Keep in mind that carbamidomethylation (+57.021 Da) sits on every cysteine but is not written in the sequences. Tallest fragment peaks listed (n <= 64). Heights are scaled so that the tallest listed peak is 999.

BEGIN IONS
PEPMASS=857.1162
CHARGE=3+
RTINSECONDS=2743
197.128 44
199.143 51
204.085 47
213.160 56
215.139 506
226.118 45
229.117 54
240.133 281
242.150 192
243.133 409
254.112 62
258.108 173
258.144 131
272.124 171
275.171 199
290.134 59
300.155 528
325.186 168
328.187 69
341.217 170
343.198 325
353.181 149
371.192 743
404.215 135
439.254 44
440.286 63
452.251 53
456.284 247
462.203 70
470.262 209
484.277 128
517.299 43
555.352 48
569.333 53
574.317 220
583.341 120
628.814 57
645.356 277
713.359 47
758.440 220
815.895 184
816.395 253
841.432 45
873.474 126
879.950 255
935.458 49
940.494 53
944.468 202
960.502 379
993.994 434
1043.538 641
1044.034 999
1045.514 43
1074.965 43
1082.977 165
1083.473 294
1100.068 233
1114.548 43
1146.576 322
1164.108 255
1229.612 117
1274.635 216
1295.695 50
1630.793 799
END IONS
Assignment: LEGAIVVEKPCVQWSDIAGLEGAK (0.99)
Mass error: +0.4 ppm; Share of listed intensity explained: 83%; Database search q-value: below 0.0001; Source protein: vesicle-fusing ATPase (NEZAVI_LOCUS1624, A0A9P0GY42); Residues: 116-139; Taxon: Nezara viridula; Measured neutral mass: 2568.327 Da
Fragment matches:
- 199.143: internal-VV
- 213.160: internal-IV
- 215.139: a2+
- 229.117: internal-VE
- 242.150: internal-GAI
- 243.133: b2+
- 258.108: internal-EGA
- 258.144: y3-NH3+
- 275.171: y3+
- 300.155: b3+
- 328.187: internal-VVE
- 341.217: internal-GAIV
- 343.198: a4+
- 353.181: b4-H2O+
- 371.192: b4+
- 404.215: y4+
- 456.284: a5+
- 484.277: b5+
- 517.299: y5+
- 555.352: a6+
- 574.317: y6+
- 583.341: b6+
- 628.814: y12-H2O++
- 645.356: y7+
- 758.440: y8+
- 815.895: y15++
- 816.395: y15++ M+1
- 873.474: y9+
- 879.950: y16++
- 935.458: y17-H2O++
- 944.468: y17++
- 960.502: y10+
- 993.994: y18++
- 1043.538: y19++
- 1044.034: y19++ M+1
- 1100.068: y20++
- 1146.576: y11+
- 1164.108: y22++
- 1274.635: y12+
- 1295.695: b12+
- 1630.793: y15+

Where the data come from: The sample analysed here came from Nezara viridula. Sample conditions: material: salivary glands; sex and stage: mature female; extract: soluble protein extract, trypsin digest. Digestion protease: trypsin. MS used: Q Exactive Plus.